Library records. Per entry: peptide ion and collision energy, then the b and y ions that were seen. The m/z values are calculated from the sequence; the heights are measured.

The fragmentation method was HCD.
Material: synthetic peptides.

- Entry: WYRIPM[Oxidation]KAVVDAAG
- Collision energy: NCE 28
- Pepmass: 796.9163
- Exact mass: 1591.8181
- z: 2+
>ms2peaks
147.076 = 80 y2
218.114 = 67 y3
350.150 = 67 b2
432.209 = 147 y5
506.251 = 333 b3
531.781 = 453 b8²⁺
581.315 = 507 b9²⁺
619.335 = 586 b4
622.345 = 173 y12²⁺
630.850 = 493 b10²⁺
688.363 = 1000 b11²⁺
723.882 = 747 b12²⁺
730.409 = 67 y8
759.400 = 573 b13²⁺
863.423 = 240 b6
974.498 = 107 y10
991.518 = 133 b7
1062.555 = 187 b8
1161.624 = 307 b9
1260.692 = 107 b10

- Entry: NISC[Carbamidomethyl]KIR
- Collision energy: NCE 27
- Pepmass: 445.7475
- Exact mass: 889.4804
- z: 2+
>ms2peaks
175.119 = 50 y1
228.134 = 150 b2
288.203 = 30 y2
288.668 = 10 y4²⁺
315.166 = 20 b3
332.184 = 180 y5²⁺
388.726 = 130 y6²⁺
416.298 = 30 y3
576.329 = 110 y4
663.361 = 1000 y5
716.376 = 10 b6
776.445 = 20 y6

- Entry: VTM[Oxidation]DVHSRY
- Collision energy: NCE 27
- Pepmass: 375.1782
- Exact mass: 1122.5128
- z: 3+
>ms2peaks
182.081 = 40 y1
201.123 = 80 b2
281.640 = 140 y4²⁺
331.174 = 170 y5²⁺
388.688 = 120 y6²⁺
425.214 = 230 y3
462.206 = 420 y7²⁺
463.186 = 50 b4
471.727 = 160 b8²⁺
512.729 = 1000 y8²⁺
562.273 = 430 y4
661.342 = 150 y5
776.369 = 430 y6

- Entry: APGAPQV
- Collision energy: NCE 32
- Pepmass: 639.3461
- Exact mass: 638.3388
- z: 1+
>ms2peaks
169.097 = 40 b2
226.119 = 510 b3
246.145 = 70 y2
297.156 = 140 b4
343.198 = 1000 y3
394.208 = 30 b5
414.235 = 40 y4
471.256 = 20 y5
522.267 = 50 b6
568.309 = 90 y6

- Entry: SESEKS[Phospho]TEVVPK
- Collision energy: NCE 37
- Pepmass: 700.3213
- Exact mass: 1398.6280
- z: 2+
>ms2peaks
147.113 = 200 y1
217.082 = 140 b2
244.166 = 1000 y2
304.114 = 40 b3
343.234 = 50 y3
415.152 = 40 b7²⁺
433.157 = 50 b4
442.302 = 20 y4
561.251 = 40 b5
672.393 = 10 y6
839.391 = 20 y7
958.340 = 40 b8
1057.409 = 30 b9

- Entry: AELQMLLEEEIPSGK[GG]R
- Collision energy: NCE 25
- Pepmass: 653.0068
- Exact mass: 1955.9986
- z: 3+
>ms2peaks
175.119 = 10 y1
201.087 = 140 b2
314.171 = 40 b3
329.685 = 390 y5²⁺
386.227 = 50 y6²⁺
442.230 = 50 b4
474.278 = 30 y3
515.270 = 10 y8²⁺
561.310 = 50 y4
573.270 = 40 b5
579.791 = 30 y9²⁺
636.333 = 50 y10²⁺
658.363 = 1000 y5
686.354 = 90 b6
692.875 = 60 y11²⁺
758.395 = 120 y12²⁺
771.447 = 60 y6
799.438 = 70 b7
822.425 = 110 y13²⁺
878.967 = 110 y14²⁺
900.490 = 50 y7
928.481 = 60 b8
1029.532 = 30 y8
1057.523 = 70 b9
1158.575 = 40 y9
1186.566 = 170 b10
1299.650 = 10 b11

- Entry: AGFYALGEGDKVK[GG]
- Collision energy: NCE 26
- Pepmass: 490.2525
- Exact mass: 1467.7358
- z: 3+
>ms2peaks
129.066 = 150 b2
261.156 = 300 y1
276.134 = 410 b3
302.177 = 50 y4²⁺
330.687 = 80 y5²⁺
360.224 = 110 y2
395.209 = 120 y6²⁺
423.719 = 220 y7²⁺
439.198 = 300 b4
480.261 = 440 y8²⁺
488.319 = 110 y3
510.235 = 380 b5
515.780 = 360 y9²⁺
597.312 = 530 y10²⁺
603.346 = 300 y4
623.319 = 120 b6
660.367 = 940 y5
670.846 = 160 y11²⁺
680.340 = 80 b7
699.357 = 180 y12²⁺
789.410 = 300 y6
809.383 = 20 b8
846.432 = 1000 y7
959.516 = 220 y8
1030.553 = 90 y9

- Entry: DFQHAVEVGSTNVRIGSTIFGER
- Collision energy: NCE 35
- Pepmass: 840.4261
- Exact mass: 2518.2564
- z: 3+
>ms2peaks
175.119 = 360 y1
263.103 = 140 b2
361.183 = 30 y3
391.161 = 90 b3
492.233 = 20 b9²⁺
508.251 = 30 y4
528.220 = 320 b4
568.315 = 30 y10²⁺
599.257 = 330 b5
617.849 = 30 y11²⁺
621.336 = 20 y5
674.870 = 10 y12²⁺
698.326 = 100 b6
722.383 = 20 y6
725.394 = 30 y13²⁺
768.910 = 70 y14²⁺
797.421 = 410 y15²⁺
809.415 = 30 y7
827.368 = 80 b7
846.955 = 430 y16²⁺
866.437 = 110 y8
911.476 = 580 y17²⁺
926.437 = 20 b8
961.010 = 850 y18²⁺
979.521 = 80 y9
996.529 = 1000 y19²⁺
1065.059 = 350 y20²⁺
1129.088 = 30 y21²⁺

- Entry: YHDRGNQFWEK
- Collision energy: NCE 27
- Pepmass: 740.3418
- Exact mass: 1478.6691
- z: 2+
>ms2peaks
147.113 = 250 y1
276.155 = 500 y2
462.235 = 250 y3
509.728 = 500 b8²⁺
602.768 = 500 b9²⁺
667.289 = 1000 b10²⁺
1018.449 = 750 b8
1204.528 = 500 b9
1333.571 = 500 b10

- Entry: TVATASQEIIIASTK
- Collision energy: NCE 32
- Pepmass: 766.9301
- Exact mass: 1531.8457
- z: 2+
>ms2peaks
147.113 = 80 y1
201.123 = 1000 b2
248.160 = 90 y2
272.160 = 350 b3
335.193 = 260 y3
373.208 = 110 b4
406.230 = 440 y4
444.245 = 40 b5
501.795 = 20 y9²⁺
519.314 = 410 y5
531.277 = 20 b6
545.311 = 20 y10²⁺
632.398 = 380 y6
659.336 = 20 b7
745.482 = 280 y7
788.378 = 30 b8
874.524 = 330 y8
901.463 = 30 b9
1002.583 = 210 y9
1014.547 = 20 b10
1089.615 = 640 y10
1160.652 = 380 y11
1261.700 = 300 y12
1332.737 = 450 y13

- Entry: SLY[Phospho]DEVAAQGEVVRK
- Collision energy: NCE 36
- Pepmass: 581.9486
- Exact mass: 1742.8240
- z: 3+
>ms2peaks
147.113 = 260 y1
201.123 = 340 b2
303.214 = 80 y2
402.282 = 110 y3
444.153 = 230 b3
501.351 = 230 y4
559.180 = 200 b4
630.393 = 180 y5
687.415 = 1000 y6
688.223 = 320 b5
815.473 = 470 y7
886.510 = 390 y8
957.548 = 400 y9

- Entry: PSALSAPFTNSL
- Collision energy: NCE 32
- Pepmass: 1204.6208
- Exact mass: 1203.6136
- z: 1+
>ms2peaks
185.092 = 70 b2
219.134 = 40 y2
256.129 = 290 b3
333.177 = 40 y3
369.213 = 180 b4
434.225 = 120 y4
456.245 = 100 b5
527.282 = 150 b6
581.293 = 50 y5
624.335 = 50 b7
678.346 = 1000 y6
749.383 = 160 y7
771.404 = 30 b8
836.415 = 20 y8
872.451 = 20 b9
986.494 = 20 b10
1073.526 = 10 b11